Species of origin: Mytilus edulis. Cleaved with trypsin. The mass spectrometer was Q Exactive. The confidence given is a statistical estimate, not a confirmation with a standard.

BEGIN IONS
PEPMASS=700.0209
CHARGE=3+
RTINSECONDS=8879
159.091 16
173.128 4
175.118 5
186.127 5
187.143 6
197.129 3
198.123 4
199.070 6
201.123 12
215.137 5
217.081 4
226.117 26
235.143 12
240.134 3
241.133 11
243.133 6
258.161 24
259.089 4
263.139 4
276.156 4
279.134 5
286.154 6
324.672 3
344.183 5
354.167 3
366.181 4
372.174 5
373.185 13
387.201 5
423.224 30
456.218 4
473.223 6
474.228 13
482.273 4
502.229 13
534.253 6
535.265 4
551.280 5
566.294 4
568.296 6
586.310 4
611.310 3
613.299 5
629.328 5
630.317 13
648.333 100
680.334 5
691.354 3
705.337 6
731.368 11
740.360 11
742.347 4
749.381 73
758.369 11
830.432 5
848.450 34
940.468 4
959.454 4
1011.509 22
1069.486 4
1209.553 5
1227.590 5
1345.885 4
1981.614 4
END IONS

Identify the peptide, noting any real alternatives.
WVTLEELSEYVTPQFEK - 0.99

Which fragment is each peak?
| m/z | ion |
|---|---|
| 276.156 | y2 |
| 423.224 | y3 |
| 551.280 | y4 |
| 648.333 | y5 |
| 324.672 | y5++ |
| 749.381 | y6 |
| 848.450 | y7 |
| 1011.509 | y8 |
| 1227.590 | y10 |
| 286.154 | b2 |
| 387.201 | b3 |
| 629.328 | b5 |
| 758.369 | b6 |
| 534.253 | y4-NH3 |
| 630.317 | y5-H2O |
| 731.368 | y6-H2O |
| 830.432 | y7-H2O |
| 482.273 | b4-H2O |
| 611.310 | b5-H2O |
| 740.360 | b6-H2O |
| 940.468 | b8-H2O |
| 258.161 | a2 |
| 173.128 | int VT-CO |
| 187.143 | int TL-CO |
| 197.129 | int TL-H2O |
| 198.123 | int PQ-CO |
| 199.070 | int SE-H2O |
| 201.123 | int VT |
| 215.137 | int TL |
| 217.081 | int SE |
| 226.117 | int PQ |
| 235.143 | int YV-CO |
| 243.133 | int LE |
| 259.089 | int EE |
| 263.139 | int YV |
| 344.183 | int TLE |
| 354.167 | int LEE-H2O |
| 372.174 | int LEE |
| 373.185 | int PQF |
| 473.223 | int TLEE |
| 502.229 | int PQFE |
| 159.091 | imm. W |